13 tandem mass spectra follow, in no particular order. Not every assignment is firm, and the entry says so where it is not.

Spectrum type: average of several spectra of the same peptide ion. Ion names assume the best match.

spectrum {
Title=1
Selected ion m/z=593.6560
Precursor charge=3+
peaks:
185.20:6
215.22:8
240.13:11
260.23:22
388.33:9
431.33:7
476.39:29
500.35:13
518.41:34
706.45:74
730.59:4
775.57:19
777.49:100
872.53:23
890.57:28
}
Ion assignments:
y2+ +LK 260.23
y4+ +SE 476.39
y6+ +TE 706.45
y7+ +A 777.49
y8+ +L 890.57
b4+ 518.41
b6+ +EQ 775.57
b4-H2O+ 500.35
b3-NH3+ or b6++ 388.33
y8-H2O+ or b7-NH3+ 872.53
Assignment: KYIIEQNLATESELK [0.99]
Matched intensity: 90%

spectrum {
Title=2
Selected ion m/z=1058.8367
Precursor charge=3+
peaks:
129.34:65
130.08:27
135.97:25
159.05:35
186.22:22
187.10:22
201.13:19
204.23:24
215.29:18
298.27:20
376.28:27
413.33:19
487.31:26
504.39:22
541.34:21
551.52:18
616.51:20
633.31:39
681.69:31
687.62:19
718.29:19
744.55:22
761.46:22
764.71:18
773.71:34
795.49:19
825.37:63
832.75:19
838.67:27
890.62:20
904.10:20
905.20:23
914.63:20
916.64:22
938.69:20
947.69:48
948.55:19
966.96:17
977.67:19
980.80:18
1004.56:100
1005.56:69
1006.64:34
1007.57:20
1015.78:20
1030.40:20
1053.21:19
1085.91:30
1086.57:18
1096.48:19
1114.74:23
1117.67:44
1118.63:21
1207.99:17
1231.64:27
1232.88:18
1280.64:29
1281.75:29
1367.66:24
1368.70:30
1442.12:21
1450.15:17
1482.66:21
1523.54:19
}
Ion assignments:
y2+ +GK 204.23
y4+ +GD 376.28
y5+ +Q 504.39
y6+ +E 633.31
y7+ +Q 761.46
y9+ +GW 1004.56
y10+ +L 1117.67
y11+ +Y 1280.64
y12+ +S 1367.66
y13+ +N(deam) 1482.66
y24++ 1450.15
b6+ 795.49
b10+ 1231.64
b10++ 616.51
b12++ +WQ 773.71
b18++ 1114.74
b19++ +W 1207.99
y2-H2O+ 186.22
y5-NH3+ 487.31
a8+ 977.67
b15++ or y8+ 947.69
y18++ or b17++ 1085.91
precursor-H2O+++ 1053.21
immonium W 159.05
y10+ 13C 1118.63
y11+ 13C 1281.75
Assignment: KFESFRPLPEWQFN(deam)SYLGWQEQGDGK [0.75] or KFESFRPLPEWQ(deam)FNSYLGWQEQGDGK [0.20]
Taxon: Zea mays

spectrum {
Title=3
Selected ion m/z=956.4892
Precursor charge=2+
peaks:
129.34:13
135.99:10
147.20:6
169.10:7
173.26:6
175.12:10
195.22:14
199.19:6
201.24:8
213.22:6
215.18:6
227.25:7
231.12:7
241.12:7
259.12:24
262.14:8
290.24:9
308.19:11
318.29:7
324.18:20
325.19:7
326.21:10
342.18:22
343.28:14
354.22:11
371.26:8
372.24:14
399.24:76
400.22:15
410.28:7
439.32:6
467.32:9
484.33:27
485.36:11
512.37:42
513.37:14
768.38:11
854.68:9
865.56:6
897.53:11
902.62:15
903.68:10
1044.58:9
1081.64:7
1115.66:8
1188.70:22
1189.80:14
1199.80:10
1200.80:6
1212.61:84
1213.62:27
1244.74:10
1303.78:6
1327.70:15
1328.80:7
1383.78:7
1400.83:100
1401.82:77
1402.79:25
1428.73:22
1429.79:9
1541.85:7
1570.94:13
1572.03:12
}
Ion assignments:
y1+ +R 175.12
y3+ +PA 343.28
y8+ 902.62
y11+ +GND 1188.70
y12+ +D 1303.78
y13+ +P 1400.83
y15+ +GI 1570.94
y16++ +H 854.68
b3+ +GFH 342.18
b4+ +G 399.24
b5+ +I 512.37
y3-NH3+ 326.21
y4-NH3+ 439.32
y13-NH3+ 1383.78
b3-H2O+ 324.18
a4+ 371.26
a5+ 484.33
a11+ 1081.64
a14+ 1428.73
a15+ 1541.85
b4+ 13C 400.22
b5+ 13C 513.37
y8+ 13C 903.68
y11+ 13C 1189.80
y13+ 13C 1401.82
y15+ 13C 1572.03
Assignment: GFHGIPDGNDVFLSLPAR [0.99]
Matched intensity: 56%

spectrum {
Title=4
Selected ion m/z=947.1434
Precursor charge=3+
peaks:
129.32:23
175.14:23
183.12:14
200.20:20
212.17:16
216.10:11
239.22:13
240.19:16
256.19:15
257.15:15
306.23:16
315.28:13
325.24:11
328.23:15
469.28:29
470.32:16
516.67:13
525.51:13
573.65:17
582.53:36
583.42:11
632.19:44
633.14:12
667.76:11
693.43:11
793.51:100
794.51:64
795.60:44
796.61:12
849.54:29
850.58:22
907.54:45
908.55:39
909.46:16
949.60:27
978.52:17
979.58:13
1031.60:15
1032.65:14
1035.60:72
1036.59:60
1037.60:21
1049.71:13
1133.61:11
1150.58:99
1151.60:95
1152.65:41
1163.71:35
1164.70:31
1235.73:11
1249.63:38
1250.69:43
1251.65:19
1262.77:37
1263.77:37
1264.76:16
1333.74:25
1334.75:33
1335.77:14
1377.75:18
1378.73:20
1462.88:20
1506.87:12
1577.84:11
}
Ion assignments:
y1+ +R 175.14
y2+ +M 306.23
y3+ +Y 469.28
y4+ +L 582.53
y6+ +PN 793.51
y7+ +N 907.54
y8+ +A 978.52
y9+ +G 1035.60
y10+ +D 1150.58
y11+ +V 1249.63
y12+ +Q 1377.75
b3+ +GVV 256.19
b9+ 849.54
b11+ +VT 1049.71
b11++ 525.51
b13+ +N(deam)V 1263.77
b13++ 632.19
b14+ +A 1334.75
b14++ 667.76
b15+ +Q 1462.88
y10-NH3+ 1133.61
b11-H2O+ 1031.60
y4+ 13C 583.42
y6+ 13C 794.51
y8+ 13C 979.58
y9+ 13C 1036.59
b13+ 13C 1264.76
b14+ 13C 1335.77
Assignment: GVVLTHGGQVTN(deam)VAQQVDGANPNLYMR [0.25] or GVVLTHGGQ(deam)VTNVAQQVDGANPNLYMR [0.25] or GVVLTHGGQVTNVAQ(deam)QVDGANPNLYMR [0.15] or GVVLTHGGQVTNVAQQVDGANPN(deam)LYMR [0.15]

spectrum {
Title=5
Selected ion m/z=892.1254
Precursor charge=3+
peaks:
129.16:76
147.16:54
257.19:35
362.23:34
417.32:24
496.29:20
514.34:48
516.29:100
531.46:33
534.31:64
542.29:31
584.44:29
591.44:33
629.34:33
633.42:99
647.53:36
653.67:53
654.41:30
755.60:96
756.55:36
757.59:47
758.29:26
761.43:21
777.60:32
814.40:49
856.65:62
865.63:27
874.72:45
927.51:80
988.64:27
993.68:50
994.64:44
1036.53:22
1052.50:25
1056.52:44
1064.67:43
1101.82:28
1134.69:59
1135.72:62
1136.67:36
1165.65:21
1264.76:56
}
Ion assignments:
y1+ +K 147.16
y7+ 755.60
y8+ +T 856.65
y9+ +H 993.68
y10+ +A 1064.67
y11+ +A 1135.72
y16++ 874.72
y21+++ 757.59
b5+ 542.29
b6+ +S 629.34
b8+ +NA 814.40
b9+ +I 927.51
y1-H2O+ 129.16
y16-H2O++ 865.63
b11-H2O+ 1165.65
b12-H2O++ 647.53
b14-H2O++ 761.43
y12+ or b24++ 1264.76
y7+ 13C 756.55
y11+ 13C 1136.67
Assignment: GMSEHSNAIQQQVEAAHTPLALTLK [0.90]
Matched intensity: 51%

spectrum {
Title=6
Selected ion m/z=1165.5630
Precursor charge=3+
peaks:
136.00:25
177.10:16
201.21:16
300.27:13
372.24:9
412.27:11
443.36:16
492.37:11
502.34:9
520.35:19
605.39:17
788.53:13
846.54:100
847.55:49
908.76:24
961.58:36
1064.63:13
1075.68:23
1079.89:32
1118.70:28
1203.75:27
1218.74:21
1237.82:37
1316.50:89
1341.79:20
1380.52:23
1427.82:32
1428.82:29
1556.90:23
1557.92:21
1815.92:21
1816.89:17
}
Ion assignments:
y8+ 846.54
y9+ +D 961.58
y11+ +EL 1203.75
y13+ +SH 1427.82
y14+ +E 1556.90
y16+ +MQ 1815.92
y16++ 908.76
y19++ +DNI 1079.89
y24++ 1316.50
y25++ +Q 1380.52
y3-NH3+ 372.24
y8+ 13C 847.55
y13+ 13C 1428.82
y14+ 13C 1557.92
y16+ 13C 1816.89
Assignment: GIGFITFQSAESVDNIMQESHELDGTTVVVDR [0.90]
Matched intensity: 63%

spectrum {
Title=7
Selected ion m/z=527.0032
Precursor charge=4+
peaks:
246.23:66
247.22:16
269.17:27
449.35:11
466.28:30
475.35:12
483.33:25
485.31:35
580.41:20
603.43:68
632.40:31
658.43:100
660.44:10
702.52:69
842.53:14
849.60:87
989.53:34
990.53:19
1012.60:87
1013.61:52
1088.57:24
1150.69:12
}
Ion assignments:
y2+ +VK 246.23
y5+ +EEV 603.43
y6+ +V 702.52
y7+ +F 849.60
y8+ +Y 1012.60
b6+ 658.43
a5+ or y12+++ 483.33
y8+ 13C 1013.61
Assignment: GAHMNFNPSHYFVEEVVK [0.90]
Matched intensity: 65%
Taxon: Zea mays

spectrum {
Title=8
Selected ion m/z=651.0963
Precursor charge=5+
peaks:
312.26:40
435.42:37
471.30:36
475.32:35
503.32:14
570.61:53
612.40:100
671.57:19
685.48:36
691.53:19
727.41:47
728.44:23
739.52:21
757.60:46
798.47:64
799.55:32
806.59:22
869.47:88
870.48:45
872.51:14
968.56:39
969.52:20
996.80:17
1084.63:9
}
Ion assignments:
y2+ +HR 312.26
y3+ +Y 475.32
y4+ +H 612.40
y5+ +D 727.41
y6+ +A 798.47
y7+ +A 869.47
y7++ 435.42
y8+ +V 968.56
y12++ 671.57
y14++ +DG 757.60
y19-H2O++ 996.80
y5+ 13C 728.44
y6+ 13C 799.55
y7+ 13C 870.48
y8+ 13C 969.52
Assignment: GLSNWDVFSHVPGNIDDGSNGDVAADHYHR [0.90]
Matched intensity: 74%

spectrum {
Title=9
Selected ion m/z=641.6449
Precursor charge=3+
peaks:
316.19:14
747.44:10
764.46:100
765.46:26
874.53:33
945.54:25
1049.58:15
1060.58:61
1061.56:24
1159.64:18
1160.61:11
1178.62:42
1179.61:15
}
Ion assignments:
y8+ 874.53
y9+ +A 945.54
y10+ +D 1060.58
y11+ +V 1159.64
b8+ 764.46
b11+ +VDA 1049.58
b12+ +E 1178.62
b8-NH3+ 747.44
b8+ 13C 765.46
y10+ 13C 1061.56
b12+ 13C 1179.61
Assignment: HGLGADNVVDAEVVDAEGR [0.90]
Matched intensity: 94%

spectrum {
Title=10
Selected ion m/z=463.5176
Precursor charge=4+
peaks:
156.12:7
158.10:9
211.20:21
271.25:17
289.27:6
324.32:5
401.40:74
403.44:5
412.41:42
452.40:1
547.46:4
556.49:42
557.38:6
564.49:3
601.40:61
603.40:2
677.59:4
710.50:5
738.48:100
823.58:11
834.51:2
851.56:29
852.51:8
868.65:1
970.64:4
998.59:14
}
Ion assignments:
y3+ +LLR 401.40
b5+ 601.40
b6+ +H 738.48
b7+ +L 851.56
b8+ +F 998.59
b9++ +L 556.49
b11++ +EL 677.59
y1-NH3+ 158.10
y2-NH3+ 271.25
b7-NH3+ 834.51
b9-H2O++ 547.46
a6+ 710.50
a7+ 823.58
a8+ 970.64
b7+ 13C 852.51
Assignment: IRDTDHLFLELPLLR [0.98]
Matched intensity: 79%

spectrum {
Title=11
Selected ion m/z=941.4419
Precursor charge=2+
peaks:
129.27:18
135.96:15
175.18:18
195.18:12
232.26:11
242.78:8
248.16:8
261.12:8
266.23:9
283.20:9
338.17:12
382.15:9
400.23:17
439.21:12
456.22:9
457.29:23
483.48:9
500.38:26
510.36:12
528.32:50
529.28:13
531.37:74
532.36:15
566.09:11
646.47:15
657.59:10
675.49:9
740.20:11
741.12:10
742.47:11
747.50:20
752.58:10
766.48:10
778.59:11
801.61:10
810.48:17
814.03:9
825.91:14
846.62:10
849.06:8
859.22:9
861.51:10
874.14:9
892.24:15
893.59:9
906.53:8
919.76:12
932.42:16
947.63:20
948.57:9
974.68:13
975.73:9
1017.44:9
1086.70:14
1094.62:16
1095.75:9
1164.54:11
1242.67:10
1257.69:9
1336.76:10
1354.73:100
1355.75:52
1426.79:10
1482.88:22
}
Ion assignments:
y1+ +R 175.18
y5+ 531.37
y6+ +N(deam) 646.47
y7+ +T 747.50
y8+ +V 846.62
y9+ +T 947.63
y10+ +F 1094.62
y11+ +Y 1257.69
y12+ +P 1354.73
y14+ +GA 1482.88
b3+ +FDH 400.23
b4+ +G 457.29
b5+ +A 528.32
y12-H2O+ 1336.76
b3-H2O+ 382.15
b4-H2O+ 439.21
b5-H2O+ 510.36
a5+ 500.38
precursor-H2O++ 932.42
b5+ 13C 529.28
y5+ 13C 532.36
y9+ 13C 948.57
y10+ 13C 1095.75
y12+ 13C 1355.75
Assignment: FDHGAPYFTVTN(deam)GEVAR [0.99]
Matched intensity: 57%

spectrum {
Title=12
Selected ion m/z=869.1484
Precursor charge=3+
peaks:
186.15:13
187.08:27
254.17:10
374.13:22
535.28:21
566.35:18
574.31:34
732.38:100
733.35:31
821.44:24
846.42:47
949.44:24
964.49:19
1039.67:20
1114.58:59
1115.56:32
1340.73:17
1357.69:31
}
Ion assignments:
y4+ 374.13
y6+ +LS 574.31
y8+ +SA 732.38
y12+ 1114.58
y14+ +NE 1357.69
y21++ 1039.67
b2+ +GE 187.08
b8+ 821.44
b9+ +Q 949.44
y14-NH3+ 1340.73
b11-H2O++ 566.35
y8+ 13C 733.35
y12+ 13C 1115.56
Assignment: GENVKPPVQLSVNEGLVISALSAAGR [0.90]
Matched intensity: 80%

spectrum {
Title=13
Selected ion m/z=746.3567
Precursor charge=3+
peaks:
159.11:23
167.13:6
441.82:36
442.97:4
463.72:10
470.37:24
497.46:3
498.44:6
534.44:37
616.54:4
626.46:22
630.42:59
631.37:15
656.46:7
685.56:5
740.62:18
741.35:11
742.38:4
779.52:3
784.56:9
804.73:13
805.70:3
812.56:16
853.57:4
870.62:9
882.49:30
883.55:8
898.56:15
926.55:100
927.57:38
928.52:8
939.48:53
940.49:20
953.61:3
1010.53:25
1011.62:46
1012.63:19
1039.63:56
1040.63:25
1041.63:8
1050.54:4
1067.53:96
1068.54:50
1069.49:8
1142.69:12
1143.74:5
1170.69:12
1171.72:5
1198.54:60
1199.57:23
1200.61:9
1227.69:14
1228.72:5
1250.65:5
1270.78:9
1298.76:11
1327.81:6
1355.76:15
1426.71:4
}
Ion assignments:
y4+ 630.42
y6+ +HD 882.49
y6++ 441.82
y7+ +G 939.48
y8+ +A 1010.53
y9+ +G 1067.53
y9++ 534.44
y10+ +M 1198.54
y11++ +L 656.46
y16++ 870.62
b4+ 498.44
b6+ +AG 626.46
b7+ +W 812.56
b9+ +GG 926.55
b9++ 463.72
b10+ +L 1039.63
b11+ +M 1170.69
b12+ +G 1227.69
b13+ +A 1298.76
b14+ +G 1355.76
b16++ +HD 804.73
y9-NH3+ 1050.54
a7+ 784.56
a9+ 898.56
a11+ 1142.69
a13+ 1270.78
a14+ 1327.81
a4+ or y7++ 470.37
precursor-H2O+++ 740.62
immonium W 159.11
y4+ 13C 631.37
y6+ 13C 883.55
b9+ 13C 927.57
y7+ 13C 940.49
b10+ 13C 1040.63
y9+ 13C 1068.54
b11+ 13C 1171.72
y10+ 13C 1199.57
b12+ 13C 1228.72
Assignment: IRDLAGWGGLMGAGHDYYER [0.99]
Matched intensity: 86%

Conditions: Source species: Zea mays. Fragmentation by HCD. Fragment tolerance: 0.5 m/z.